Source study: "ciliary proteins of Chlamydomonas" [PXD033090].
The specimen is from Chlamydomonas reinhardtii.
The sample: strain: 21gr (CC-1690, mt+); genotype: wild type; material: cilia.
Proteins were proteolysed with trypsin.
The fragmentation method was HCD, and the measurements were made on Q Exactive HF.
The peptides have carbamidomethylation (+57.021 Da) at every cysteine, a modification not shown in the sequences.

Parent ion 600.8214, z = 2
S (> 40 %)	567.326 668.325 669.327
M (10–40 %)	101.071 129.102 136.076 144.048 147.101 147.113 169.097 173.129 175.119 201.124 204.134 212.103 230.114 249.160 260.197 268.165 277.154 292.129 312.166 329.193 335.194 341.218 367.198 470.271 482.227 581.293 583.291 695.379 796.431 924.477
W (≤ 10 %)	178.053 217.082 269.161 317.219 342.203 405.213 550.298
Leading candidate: LYQTQPPPTR (confidence 99%)
Mods: none
Molecular formula: C54H85N15O16
Calculated monoisotopic mass: 1199.6299 Da
Mass error: -1.4 ppm
Backbone bonds with an ion: 6 of 9
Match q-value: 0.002
Species: Chlamydomonas reinhardtii
Residues the ladder does not order: L1-Y2, P7-T9
Ion assignments: imm(Q) 101.071; imm(Y) 136.076; y1 175.119; a2 249.160; b2 277.154; b3 405.213; y4 470.271; y5-NH3 550.298; y5 567.326; y6 695.379; y7 796.431; y8 924.477